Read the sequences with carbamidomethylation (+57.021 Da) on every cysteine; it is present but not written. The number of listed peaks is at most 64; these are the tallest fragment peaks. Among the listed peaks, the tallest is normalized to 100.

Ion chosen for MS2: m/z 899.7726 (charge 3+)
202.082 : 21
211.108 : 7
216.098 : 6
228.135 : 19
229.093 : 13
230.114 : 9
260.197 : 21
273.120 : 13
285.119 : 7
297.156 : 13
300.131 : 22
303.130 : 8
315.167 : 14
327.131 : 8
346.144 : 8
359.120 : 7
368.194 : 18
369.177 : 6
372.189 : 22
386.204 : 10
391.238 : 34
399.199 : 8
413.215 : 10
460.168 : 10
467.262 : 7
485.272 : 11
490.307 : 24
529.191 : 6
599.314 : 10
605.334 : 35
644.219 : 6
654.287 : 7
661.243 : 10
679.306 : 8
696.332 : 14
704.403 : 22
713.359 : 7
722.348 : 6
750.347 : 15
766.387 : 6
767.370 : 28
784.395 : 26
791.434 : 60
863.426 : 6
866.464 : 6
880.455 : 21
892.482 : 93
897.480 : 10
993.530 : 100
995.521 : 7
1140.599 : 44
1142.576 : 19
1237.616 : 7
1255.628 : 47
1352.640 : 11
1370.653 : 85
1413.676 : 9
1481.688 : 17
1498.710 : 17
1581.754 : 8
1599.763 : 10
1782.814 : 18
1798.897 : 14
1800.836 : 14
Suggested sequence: INSAVNNAISNTQDDFTTSVDVMLK [almost certain]
Formula: C113H185N31O43S
Theoretical neutral mass: 2696.2963 Da
Error: -0.1 ppm
Bond coverage: 21 of 24
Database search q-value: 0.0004
Observed mass: 2696.296 Da
Order not shown by the fragments: I1-N2, S10-N11, L24-K25
Peak assignments:
m/z 202.08: NS internal
m/z 211.11: b2-17
m/z 216.10: NT internal
m/z 228.14: b2
m/z 229.09: NN internal
m/z 230.11: TQ internal
m/z 260.20: y2
m/z 273.12: NSA internal
m/z 285.12: SNT-18 internal
m/z 297.16: b3-18
m/z 300.13: NNA internal
m/z 303.13: SNT internal
m/z 315.17: b3
m/z 346.14: DVM internal
m/z 359.12: QDD internal
m/z 368.19: b4-18
m/z 369.18: b4-17
m/z 372.19: NSAV internal
m/z 386.20: b4
m/z 391.24: y3
m/z 399.20: AVNN internal
m/z 413.22: NNAI internal
m/z 460.17: TQDD internal
m/z 467.26: b5-18
m/z 485.27: b5
m/z 490.31: y4
m/z 599.31: b6
m/z 605.33: y5
m/z 696.33: b7-17
m/z 704.40: y6
m/z 713.36: b7
m/z 766.39: b8-18
m/z 767.37: b8-17
m/z 784.40: b8
m/z 791.43: y7
m/z 880.46: b9-17
m/z 892.48: y8
m/z 897.48: b9
m/z 993.53: y9
m/z 1140.60: y10
m/z 1237.62: y11-18
m/z 1255.63: y11
m/z 1352.64: y12-18
m/z 1370.65: y12
m/z 1481.69: y13-17
m/z 1498.71: y13
m/z 1581.75: y14-18
m/z 1599.76: y14
m/z 1782.81: y16-18
m/z 1800.84: y16

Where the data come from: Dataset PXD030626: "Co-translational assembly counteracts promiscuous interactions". In terms of species, the sample is from Saccharomyces cerevisiae. Experimental condition: material: affinity pull-down eluate. Digest: trypsin. Spectra were acquired on Orbitrap Fusion Lumos. Processing: isotope clusters collapsed and converted to charge 1; other peaks left as measured.